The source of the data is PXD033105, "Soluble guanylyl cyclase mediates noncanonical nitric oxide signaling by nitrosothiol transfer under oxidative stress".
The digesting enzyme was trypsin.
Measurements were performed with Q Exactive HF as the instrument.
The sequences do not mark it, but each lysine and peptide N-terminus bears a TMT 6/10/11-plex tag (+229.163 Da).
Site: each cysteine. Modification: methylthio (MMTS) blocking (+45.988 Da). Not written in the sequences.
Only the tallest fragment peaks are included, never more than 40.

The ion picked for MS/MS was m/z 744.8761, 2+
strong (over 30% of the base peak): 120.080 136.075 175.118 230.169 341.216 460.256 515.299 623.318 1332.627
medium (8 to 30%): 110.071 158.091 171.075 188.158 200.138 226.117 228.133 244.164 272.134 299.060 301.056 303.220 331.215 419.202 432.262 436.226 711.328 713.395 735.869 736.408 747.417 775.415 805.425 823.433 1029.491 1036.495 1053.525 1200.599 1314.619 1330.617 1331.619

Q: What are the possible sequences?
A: TEYISTEFNR, probability 99%

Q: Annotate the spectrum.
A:
immonium F 120.080
immonium Y 136.075
y1-NH3 158.091
y1 175.118
whole tag 230.169
y2-NH3 272.134
a1 303.220
b1 331.215
y3-NH3 419.202
a2 432.262
y3 436.226
b2 460.256
b3 623.318
prec-H2O^2 735.869
b4 736.408
b5-H2O 805.425
b5 823.433
y8 1029.491
b7 1053.525
b8 1200.599
b9 1314.619